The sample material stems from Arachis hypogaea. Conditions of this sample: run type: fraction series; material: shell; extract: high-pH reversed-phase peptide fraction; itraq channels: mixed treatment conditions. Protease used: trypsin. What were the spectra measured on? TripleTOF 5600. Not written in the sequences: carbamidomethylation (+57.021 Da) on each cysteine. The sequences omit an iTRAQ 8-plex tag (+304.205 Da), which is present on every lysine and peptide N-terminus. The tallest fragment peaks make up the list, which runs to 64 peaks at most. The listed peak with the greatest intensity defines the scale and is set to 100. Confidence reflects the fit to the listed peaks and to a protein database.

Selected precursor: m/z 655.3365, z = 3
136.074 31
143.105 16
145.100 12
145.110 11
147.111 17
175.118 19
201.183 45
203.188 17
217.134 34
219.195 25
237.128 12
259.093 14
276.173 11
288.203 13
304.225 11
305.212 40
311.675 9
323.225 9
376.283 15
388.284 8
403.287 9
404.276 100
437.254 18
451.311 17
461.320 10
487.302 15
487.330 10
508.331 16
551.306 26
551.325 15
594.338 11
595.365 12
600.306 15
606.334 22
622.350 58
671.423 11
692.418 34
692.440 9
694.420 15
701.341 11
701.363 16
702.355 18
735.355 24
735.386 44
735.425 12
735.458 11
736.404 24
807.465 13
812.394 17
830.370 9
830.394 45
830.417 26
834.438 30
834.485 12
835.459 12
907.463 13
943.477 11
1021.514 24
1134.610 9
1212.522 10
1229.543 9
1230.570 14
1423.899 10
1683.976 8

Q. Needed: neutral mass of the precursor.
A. That works out to 1962.988 Da: (m/z − 1.00728) × 3.

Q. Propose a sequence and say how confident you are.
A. VM(ox)AIGDNIETYYVR
Certainty: 0.99
Other candidates: nothing close

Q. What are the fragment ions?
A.
404.28,b1
622.35,b3
830.39,y6
305.21,tag ion
136.07,immonium Y
1021.51,b7
175.12,y1
437.25,y3
812.39,y6-H2O
701.36,y5
600.31,y4
551.33,b2
376.28,a1
907.46,b6
735.43,b4
943.48,y7
1212.52,y10-NH3
1134.61,b8
Likely interfering peptide: VSDEVPFLADLKPSGK (4+), giving y1 451.31, y2 508.33, y3 595.37, b3 606.33, y4 692.42, b5 834.44